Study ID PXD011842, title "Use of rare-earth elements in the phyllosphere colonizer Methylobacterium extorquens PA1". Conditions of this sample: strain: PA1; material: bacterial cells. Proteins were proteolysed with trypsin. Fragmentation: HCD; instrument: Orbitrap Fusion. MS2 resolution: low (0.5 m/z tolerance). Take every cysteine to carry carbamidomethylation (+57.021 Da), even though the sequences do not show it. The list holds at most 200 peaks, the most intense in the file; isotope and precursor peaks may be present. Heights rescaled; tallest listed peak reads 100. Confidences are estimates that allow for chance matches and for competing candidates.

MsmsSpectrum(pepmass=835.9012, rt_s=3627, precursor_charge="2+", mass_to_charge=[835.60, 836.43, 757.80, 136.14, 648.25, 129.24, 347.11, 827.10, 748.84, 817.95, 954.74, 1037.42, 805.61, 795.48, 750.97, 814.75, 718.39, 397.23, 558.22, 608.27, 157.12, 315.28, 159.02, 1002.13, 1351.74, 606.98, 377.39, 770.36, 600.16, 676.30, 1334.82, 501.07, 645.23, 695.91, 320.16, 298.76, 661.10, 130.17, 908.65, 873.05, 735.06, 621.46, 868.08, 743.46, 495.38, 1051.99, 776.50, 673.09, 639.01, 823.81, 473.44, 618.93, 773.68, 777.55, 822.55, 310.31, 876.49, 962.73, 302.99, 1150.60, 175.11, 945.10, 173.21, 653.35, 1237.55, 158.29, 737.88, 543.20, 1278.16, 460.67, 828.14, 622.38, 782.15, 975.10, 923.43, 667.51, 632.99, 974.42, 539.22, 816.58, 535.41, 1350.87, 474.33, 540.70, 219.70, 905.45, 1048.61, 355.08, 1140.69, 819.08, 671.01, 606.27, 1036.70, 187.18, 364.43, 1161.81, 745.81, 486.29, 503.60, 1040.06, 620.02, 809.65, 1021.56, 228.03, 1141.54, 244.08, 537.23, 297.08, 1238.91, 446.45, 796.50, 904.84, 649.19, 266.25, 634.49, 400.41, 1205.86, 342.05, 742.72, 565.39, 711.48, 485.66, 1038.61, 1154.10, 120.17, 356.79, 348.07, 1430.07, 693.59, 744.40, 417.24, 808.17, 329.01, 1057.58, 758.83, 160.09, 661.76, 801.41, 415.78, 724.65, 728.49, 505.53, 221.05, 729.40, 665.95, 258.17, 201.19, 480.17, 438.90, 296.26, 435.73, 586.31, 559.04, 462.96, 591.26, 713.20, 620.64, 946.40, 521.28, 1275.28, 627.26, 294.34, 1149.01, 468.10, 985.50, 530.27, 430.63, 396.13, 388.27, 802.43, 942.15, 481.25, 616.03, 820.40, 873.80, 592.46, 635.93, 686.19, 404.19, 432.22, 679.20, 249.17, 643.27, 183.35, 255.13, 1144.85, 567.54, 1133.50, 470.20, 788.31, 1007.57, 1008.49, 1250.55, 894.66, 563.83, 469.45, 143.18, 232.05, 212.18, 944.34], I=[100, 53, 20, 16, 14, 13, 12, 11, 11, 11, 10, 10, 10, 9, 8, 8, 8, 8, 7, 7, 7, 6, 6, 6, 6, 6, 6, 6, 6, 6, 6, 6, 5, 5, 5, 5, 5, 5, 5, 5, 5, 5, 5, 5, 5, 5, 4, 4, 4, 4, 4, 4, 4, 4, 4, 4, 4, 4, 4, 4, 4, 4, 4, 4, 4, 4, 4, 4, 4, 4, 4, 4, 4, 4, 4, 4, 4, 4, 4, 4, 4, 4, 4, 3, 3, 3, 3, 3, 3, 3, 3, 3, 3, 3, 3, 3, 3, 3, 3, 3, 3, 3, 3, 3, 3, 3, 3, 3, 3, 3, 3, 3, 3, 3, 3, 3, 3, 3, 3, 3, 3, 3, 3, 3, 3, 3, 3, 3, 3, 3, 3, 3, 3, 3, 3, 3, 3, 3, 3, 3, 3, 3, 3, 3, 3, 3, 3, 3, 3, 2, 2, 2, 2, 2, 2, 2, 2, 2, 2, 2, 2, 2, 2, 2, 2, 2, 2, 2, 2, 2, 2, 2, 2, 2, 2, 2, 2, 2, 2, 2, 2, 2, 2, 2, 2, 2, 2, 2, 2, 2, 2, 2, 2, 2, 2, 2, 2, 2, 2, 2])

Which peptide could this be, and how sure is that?
#1 [Carbamyl]-LYGGSINQFNHSYK | highly likely, 85%

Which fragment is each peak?
- 120.17: Imm-F
- 129.24: a1+ or y1-H2O+
- 136.14: Imm-Y
- 157.12: b1+
- 310.31: y2+
- 320.16: b2+
- 377.39: b3+
- 397.23: y3+
- 521.28: b5+
- 634.49: b6+
- 648.25: y5+
- 649.19: y5+ M+1
- 757.80: y13++
- 795.48: y6+
- 796.50: y6+ M+1
- 827.10: precursor-H2O++
- 876.49: b8+
- 923.43: y7+
- 1037.42: y8+
- 1038.61: y8+ M+1
- 1150.60: y9+
- 1237.55: y10+
- 1351.74: y12+

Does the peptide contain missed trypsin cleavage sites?
No site was missed.